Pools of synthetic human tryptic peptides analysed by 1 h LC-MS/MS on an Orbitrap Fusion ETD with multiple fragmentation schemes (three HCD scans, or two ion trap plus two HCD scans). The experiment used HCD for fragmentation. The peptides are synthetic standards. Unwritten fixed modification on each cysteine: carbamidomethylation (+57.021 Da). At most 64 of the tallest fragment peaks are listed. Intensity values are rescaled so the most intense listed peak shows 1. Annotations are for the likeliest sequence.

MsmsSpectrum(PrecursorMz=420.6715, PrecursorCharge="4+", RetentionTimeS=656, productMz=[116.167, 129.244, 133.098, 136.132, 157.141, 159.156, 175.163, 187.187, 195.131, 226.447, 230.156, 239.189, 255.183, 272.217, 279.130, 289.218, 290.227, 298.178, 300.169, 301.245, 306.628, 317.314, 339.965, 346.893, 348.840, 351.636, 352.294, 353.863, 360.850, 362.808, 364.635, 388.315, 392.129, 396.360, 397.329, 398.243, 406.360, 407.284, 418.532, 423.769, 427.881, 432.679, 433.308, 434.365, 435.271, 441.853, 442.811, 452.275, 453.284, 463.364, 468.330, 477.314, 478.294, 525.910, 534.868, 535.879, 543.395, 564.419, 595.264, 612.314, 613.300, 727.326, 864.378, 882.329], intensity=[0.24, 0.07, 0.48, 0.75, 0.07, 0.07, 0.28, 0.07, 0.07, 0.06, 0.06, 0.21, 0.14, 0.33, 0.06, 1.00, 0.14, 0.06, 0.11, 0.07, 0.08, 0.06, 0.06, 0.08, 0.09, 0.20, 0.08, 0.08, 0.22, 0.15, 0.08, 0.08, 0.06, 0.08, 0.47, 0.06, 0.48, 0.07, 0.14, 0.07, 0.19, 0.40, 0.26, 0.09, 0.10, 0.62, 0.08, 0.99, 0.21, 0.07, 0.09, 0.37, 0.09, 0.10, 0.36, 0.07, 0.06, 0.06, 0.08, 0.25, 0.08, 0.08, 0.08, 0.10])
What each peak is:
* 306.628 = y4++
* 432.679 = b8-H2O++
Putative peptide: THTHSCSAADCYNR - 60%
Neutral mass: 1678.657 Da